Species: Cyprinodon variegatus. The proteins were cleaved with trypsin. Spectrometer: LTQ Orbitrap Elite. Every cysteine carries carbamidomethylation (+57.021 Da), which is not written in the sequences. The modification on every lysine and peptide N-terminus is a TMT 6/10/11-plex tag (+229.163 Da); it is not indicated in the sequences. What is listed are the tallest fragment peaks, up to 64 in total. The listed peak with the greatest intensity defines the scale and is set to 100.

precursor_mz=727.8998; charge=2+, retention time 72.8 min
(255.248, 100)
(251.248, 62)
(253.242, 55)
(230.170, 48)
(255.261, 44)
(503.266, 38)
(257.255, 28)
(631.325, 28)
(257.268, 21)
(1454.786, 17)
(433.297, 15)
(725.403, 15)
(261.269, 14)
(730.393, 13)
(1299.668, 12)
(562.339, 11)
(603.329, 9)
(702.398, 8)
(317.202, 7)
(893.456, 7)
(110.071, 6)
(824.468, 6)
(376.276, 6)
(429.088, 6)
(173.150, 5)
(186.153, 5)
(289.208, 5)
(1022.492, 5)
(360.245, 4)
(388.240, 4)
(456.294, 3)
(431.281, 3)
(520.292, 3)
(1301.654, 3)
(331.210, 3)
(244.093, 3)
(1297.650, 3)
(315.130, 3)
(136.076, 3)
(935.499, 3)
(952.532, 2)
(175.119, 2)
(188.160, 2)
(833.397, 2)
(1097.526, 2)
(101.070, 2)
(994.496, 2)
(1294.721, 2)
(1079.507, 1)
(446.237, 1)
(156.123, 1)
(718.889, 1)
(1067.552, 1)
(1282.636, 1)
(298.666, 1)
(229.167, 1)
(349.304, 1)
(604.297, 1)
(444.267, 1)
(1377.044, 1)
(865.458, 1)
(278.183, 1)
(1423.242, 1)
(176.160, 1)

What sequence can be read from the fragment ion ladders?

At charge 2+, a precursor m/z of 727.8998 gives a neutral mass of 1453.785 Da.

y series, read from the C-terminus, starting from water plus a proton (19.018):
y1 376.276: +357.258 = K(+229.16)
y2 433.297: +57.021 = G
y3 562.339: +129.042 = E
y4 725.403: +163.064 = Y
y5 824.468: +99.065 = V
y6 952.532: +128.064 = Q
y7 1067.552: +115.020 = D
Gap from the last y ion to MH+: 387.24 = a gap that could be A + S, or G + T, after taking off the terminal +229.16

Starting from a proton (1.007), the b series reads from the N-terminus:
b1 317.202: +316.195 = S with the terminal +229.16
b2 388.240: +71.038 = A
b3 503.266: +115.026 = D
b4 631.325: +128.059 = Q
b5 730.393: +99.068 = V
b6 893.456: +163.063 = Y
b7 1022.492: +129.036 = E
Subtract the last b ion from the whole peptide (MH+, less water): 414.29 = a gap that could be G + K(+229.16)

For the matched peptide, SADQVYEGK, the calculated mass is 1453.782 Da.

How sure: 99%
Ions assigned: cleaved tag = 230.170; b3 = 503.266; b4 = 631.325; precursor = 1454.786; y2 = 433.297; y4 = 725.403; b5 = 730.393; y3 = 562.339; a4 = 603.329; a5 = 702.398; b1 = 317.202; b6 = 893.456; y5 = 824.468; y1 = 376.276; a1 = 289.208; b7 = 1022.492; a2 = 360.245; b2 = 388.240; internal ADQ = 315.130; imm. Y = 136.076; y6-17 = 935.499; y6 = 952.532; imm. Q = 101.070; precursor-18^2+ = 718.889; y7 = 1067.552; a6 = 865.458